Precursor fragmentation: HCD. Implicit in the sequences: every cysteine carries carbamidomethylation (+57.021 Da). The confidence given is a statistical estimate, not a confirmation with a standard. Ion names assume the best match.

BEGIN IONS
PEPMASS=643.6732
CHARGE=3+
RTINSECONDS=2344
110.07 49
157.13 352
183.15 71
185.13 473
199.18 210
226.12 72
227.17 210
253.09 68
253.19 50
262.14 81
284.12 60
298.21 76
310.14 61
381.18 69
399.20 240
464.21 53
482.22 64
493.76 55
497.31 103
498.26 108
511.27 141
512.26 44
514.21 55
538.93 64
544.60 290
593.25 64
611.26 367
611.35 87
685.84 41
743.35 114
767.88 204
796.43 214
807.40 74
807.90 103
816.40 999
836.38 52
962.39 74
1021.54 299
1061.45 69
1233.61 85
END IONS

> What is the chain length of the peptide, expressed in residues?
Residues: 18.

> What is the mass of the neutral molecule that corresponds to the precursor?
It comes to 1927.998 Da, via (m/z − 1.00728) × 3.

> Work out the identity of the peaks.
y2 at 262.14, y3 at 399.20, y4 at 498.26, y5 at 611.35, y7 at 796.43, y9 at 1021.54, y9(2+) at 511.27, y14(2+) at 767.88, y15(2+) at 816.40, y15(3+) at 544.60, b2 at 185.13, b3 at 298.21, y11-H2O at 1233.61, y15-H2O(2+) at 807.40, y15-NH3(2+) at 807.90, a2 at 157.13, int(LL-CO) at 199.18, int(PQ) at 226.12, int(LL) at 227.17, int(HD) at 253.09, int(PDA) at 284.12, int(PPD) at 310.14, int(PPDA) at 381.18, int(PPDAT) at 482.22, int(PDATE) at 514.21, int(PPDATE) at 611.26, immonium H at 110.07

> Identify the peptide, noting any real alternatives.
ALLPPDATEPQGQLVHDK 99%